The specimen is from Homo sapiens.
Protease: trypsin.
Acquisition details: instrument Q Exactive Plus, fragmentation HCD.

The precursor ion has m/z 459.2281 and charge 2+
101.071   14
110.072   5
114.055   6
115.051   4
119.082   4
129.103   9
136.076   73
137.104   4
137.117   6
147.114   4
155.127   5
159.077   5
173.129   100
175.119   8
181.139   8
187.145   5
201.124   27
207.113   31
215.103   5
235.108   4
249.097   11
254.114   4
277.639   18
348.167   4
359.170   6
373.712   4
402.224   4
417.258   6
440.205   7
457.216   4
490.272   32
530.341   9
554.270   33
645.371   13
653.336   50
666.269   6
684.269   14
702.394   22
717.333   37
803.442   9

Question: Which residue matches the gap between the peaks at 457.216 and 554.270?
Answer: The separation is 97.054, consistent with proline (P) at residue mass 97.053.

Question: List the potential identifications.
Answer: TVYPM(ox)ER(+6) (confidence 95%)

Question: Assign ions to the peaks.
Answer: {"136.076": "Imm-Y", "173.129": "a2", "181.139": "y1", "201.124": "b2", "277.639": "y4(2+)", "359.170": "y5(2+)", "457.216": "y3", "490.272": "y4-64", "554.270": "y4", "653.336": "y5-64", "717.333": "y5"}

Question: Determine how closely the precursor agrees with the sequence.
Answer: -0.4 ppm, based on a calculated m/z of 459.2283.